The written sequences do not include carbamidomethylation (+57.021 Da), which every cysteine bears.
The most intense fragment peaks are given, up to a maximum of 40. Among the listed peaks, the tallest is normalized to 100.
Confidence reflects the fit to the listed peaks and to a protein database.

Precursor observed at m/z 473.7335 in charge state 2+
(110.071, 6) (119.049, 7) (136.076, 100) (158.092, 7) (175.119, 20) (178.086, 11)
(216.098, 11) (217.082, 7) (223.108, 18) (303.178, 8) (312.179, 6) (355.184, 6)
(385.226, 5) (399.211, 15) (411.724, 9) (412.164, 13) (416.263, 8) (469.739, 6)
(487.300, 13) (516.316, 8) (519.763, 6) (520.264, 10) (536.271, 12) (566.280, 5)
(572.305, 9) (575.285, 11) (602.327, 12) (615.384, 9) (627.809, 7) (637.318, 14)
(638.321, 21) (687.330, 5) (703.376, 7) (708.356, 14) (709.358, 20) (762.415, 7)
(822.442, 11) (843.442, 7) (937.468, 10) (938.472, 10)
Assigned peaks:
mz,ion
158.09,y1-NH3
175.12,y1
216.10,a3
303.18,y3
416.26,y4
487.30,y5
602.33,y6
703.38,y7
Matches:
#1 AGDTDAIAGR (0.99)
Mods: none; Chemical formula: C37H63N13O16; Calculated mass: 945.4516 Da; Mass error: +0.9 ppm; Share of listed intensity explained: 18%; Backbone bonds with an ion: 6 of 9; Measured neutral mass: 945.452 Da; Specificity: one end was not made by the enzyme; Order not shown by the fragments: A1-D3, A8-G9

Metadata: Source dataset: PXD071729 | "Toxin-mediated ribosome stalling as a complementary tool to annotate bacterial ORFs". Biological source: Mycobacterium tuberculosis H37Rv. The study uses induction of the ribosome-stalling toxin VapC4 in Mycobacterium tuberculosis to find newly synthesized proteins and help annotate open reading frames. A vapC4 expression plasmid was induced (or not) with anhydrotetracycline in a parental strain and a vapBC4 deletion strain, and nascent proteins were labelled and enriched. Digestion: trypsin. MS instrument: Orbitrap Eclipse.